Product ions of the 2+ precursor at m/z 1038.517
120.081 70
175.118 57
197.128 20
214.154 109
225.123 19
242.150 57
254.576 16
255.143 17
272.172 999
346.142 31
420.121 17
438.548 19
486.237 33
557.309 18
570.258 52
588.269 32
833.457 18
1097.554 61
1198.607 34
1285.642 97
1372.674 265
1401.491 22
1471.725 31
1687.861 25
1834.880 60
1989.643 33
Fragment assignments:
* 272.172 = y2
* 1372.674 = y12
* 214.154 = a2
* 1285.642 = y11
* 120.081 = imm(F)
* 1097.554 = y9
* 1834.880 = y16
* 242.150 = b2
* 175.118 = y1
* 1198.607 = y10
* 486.237 = b4-H2O
* 588.269 = b5-NH3
* 1471.725 = y13
* 225.123 = b2-NH3
* 833.457 = y7
* 557.309 = y5
* 255.143 = y2-NH3
Top candidate: QLFDTVSSTYTYLLGDPR
Confidence: 99%
Modifications: none; Elemental formula: C94H142N22O31; Bond coverage: 10 of 17; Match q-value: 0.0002; Source protein: Persulfide dioxygenase ETHE1, mitochondrial (LOC113495810, A0A7E5VQF9); Protein positions: 43-60; Species: Trichoplusia ni; Precursor neutral mass: 2075.019 Da

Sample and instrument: Species listed for the study: Spodoptera frugiperda and Trichoplusia ni. Sample conditions: strain: High Five; material: cells; extract: tryptic peptides, high pH reversed-phase prefractionated; method: MaxQuant Andromeda peak list, HCD FTMS. Protease: trypsin. Charge deconvolution was applied to those fragments whose charge was readable.